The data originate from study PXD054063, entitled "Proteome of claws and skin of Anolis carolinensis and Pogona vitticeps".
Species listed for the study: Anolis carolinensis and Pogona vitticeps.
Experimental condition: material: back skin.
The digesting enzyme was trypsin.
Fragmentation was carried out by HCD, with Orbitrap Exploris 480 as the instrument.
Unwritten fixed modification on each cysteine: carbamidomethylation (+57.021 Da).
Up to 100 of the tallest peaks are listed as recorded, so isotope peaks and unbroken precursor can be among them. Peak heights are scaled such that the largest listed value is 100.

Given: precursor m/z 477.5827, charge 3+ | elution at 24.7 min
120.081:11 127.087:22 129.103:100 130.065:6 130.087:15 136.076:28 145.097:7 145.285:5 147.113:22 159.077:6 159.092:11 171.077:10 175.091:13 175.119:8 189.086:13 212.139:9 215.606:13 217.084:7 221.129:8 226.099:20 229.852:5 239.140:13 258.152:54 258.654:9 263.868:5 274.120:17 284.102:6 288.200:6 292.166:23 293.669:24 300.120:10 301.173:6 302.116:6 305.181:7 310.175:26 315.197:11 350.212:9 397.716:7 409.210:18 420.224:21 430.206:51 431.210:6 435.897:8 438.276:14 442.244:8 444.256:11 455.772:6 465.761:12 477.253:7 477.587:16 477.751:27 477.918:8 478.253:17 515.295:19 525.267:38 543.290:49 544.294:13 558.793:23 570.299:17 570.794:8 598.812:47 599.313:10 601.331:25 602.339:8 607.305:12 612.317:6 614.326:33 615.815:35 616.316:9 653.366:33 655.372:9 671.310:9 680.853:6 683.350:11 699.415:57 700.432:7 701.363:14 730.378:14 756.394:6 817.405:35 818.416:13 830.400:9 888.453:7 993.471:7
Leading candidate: ASRDIASEYKYK (confidence 0.99)
Molecular formula: C63H99N17O21
Precursor error: +4.3 ppm
Cleavages seen: 10 of 11
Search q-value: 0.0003
Peak assignments: 147.113 y1, 310.175 y2, 438.276 y3, 601.331 y4, 301.173 y4++, 730.378 y5, 817.405 y6, 409.210 y6++, 888.453 y7, 558.793 y9++, 159.077 b2, 430.206 b4, 215.606 b4++, 543.290 b5, 614.326 b6, 701.363 b7, 830.400 b8, 993.471 b9, 129.103 y1-H2O, 130.087 y1-NH3, 292.166 y2-H2O, 683.350 b7-H2O, 515.295 a5, 136.076 imm(Y), 431.210 b4 iso1, 544.294 b5 iso1, 602.339 y4 iso1